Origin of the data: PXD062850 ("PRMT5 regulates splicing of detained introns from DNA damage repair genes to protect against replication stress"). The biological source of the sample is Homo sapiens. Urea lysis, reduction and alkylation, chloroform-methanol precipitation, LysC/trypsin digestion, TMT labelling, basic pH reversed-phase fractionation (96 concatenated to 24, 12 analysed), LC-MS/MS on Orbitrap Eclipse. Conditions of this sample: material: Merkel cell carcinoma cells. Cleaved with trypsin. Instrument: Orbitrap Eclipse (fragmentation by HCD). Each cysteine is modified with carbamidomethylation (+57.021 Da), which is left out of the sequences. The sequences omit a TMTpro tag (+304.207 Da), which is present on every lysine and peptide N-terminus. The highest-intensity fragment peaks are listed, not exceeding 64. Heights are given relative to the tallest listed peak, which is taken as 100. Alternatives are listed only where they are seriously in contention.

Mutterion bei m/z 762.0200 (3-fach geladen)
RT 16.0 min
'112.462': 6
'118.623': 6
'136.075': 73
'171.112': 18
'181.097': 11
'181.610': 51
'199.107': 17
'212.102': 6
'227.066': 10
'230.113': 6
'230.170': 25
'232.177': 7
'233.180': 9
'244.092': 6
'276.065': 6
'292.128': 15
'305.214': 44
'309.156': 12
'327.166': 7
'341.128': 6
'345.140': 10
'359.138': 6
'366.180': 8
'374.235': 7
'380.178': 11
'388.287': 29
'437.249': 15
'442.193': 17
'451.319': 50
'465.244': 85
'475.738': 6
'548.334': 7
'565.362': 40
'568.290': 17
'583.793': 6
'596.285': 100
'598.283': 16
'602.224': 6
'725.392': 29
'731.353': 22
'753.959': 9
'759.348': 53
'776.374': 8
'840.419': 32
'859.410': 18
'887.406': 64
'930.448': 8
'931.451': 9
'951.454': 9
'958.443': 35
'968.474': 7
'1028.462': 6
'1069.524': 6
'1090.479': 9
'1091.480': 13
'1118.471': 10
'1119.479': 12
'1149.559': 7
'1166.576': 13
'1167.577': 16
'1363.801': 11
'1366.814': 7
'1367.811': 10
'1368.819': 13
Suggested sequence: CMYQACPTQDCNK, high, 99%
Formula: C81[13C]14H152N22[15N]4O30S4 | Precursor mass error: -0.9 ppm | Explained intensity: 78% | Protein match: Replication protein A 70 kDa DNA-binding subunit (RPA1, P27694) | Neutral mass: 2283.038 Da
Labelled peaks:
596.29	b2
465.24	b1
136.08	imm(Y)
887.41	b4
759.35	b3
451.32	y1
305.21	tag ion
565.36	y2
958.44	b5
840.42	y4
725.39	y3
731.35	a3
171.11	PT-CO internal
859.41	a4
568.29	a2
442.19	PTQD internal
199.11	PT internal
1167.58	y7 iso1
437.25	a1
292.13	YQ internal
1166.58	y7
309.16	PTQ-H2O internal
1119.48	b6 iso1
181.10	PT-H2O internal
345.14	TQD internal
1118.47	b6
951.45	y5-NH3
1090.48	a6
930.45	a5
548.33	y2-NH3
968.47	y5
327.17	PTQ internal
1149.56	y7-NH3
276.07	DC internal
359.14	CPT internal
1069.52	y6
230.11	TQ internal
583.79	y7++
244.09	QD internal
602.22	PTQDC internal
341.13	CPT-H2O internal
475.74	y5-H2O++
212.10	TQ-H2O internal